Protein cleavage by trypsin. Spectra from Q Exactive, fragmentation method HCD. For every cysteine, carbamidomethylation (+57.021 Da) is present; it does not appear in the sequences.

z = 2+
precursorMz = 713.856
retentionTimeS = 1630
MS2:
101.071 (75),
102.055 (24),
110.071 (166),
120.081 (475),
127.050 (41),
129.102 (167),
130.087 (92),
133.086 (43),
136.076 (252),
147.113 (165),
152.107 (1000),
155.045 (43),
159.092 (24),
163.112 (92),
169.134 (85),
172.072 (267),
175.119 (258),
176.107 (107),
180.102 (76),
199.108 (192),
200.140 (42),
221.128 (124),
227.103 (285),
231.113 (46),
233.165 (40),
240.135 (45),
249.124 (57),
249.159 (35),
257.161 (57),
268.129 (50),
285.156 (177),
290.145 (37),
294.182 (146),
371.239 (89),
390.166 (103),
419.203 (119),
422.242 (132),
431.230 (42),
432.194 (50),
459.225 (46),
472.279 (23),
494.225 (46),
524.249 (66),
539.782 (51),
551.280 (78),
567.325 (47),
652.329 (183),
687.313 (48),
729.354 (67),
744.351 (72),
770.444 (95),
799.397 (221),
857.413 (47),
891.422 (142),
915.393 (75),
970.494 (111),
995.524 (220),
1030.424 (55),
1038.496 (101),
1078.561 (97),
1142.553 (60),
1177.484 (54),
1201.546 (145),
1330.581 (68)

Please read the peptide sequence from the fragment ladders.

The neutral mass calculated from the precursor m/z 713.856 and charge 2+ is 1425.697 Da.

y-ion series, C-terminus onward, starting at 19.018 (water plus a proton):
y1 147.113: +128.095 = K
y2 294.182: +147.069 = F
y? 422.242: +128.060 = tentatively Q, or A + G, order unknown
y? 551.280: +129.038 = E
y? 652.329: +101.049 = T
y? 799.397: +147.068 = F
y? 995.524: +196.127 = tentatively P + V, order unknown
y? 1142.553: +147.029 = M(+15.99)
Gap from the last y ion to MH+: 284.15 = tentatively Q + R, order unknown

b ladder, read from the N-terminal end, beginning with a proton (1.007):
b2 172.072: +171.065 = tentatively G + N, order unknown
b3 285.156: +113.084 = L/I
b4 432.194: +147.038 = M(+15.99)

Combined: [171.065 Da]LM[Oxidation][196.127 Da]FTE[128.060 Da]FK. These steps give only the mass of each gap. Leu and Ile weigh the same, so both are written L.

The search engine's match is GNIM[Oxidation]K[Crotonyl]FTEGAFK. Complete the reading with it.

171.065 = GN (calculated 171.064)
196.127 = K[Crotonyl] (calculated 196.121)
128.060 = GA (calculated 128.059)
Its calculated mass is 1425.696 Da, and the precursor gives 1425.697.

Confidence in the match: 0.99
Marked peaks: y1 at 147.113; y2 at 294.182; y4 at 422.242; y5 at 551.280; y6 at 652.329; y7 at 799.397; y8 at 995.524; y9 at 1142.553; b2 at 172.072; b3 at 285.156; b4 at 432.194; y1-18 at 129.102; y1-17 at 130.087; y9-64 at 1078.561; b2-17 at 155.045; b3-17 at 268.129; a3 at 257.161; immonium E at 102.055; immonium F at 120.081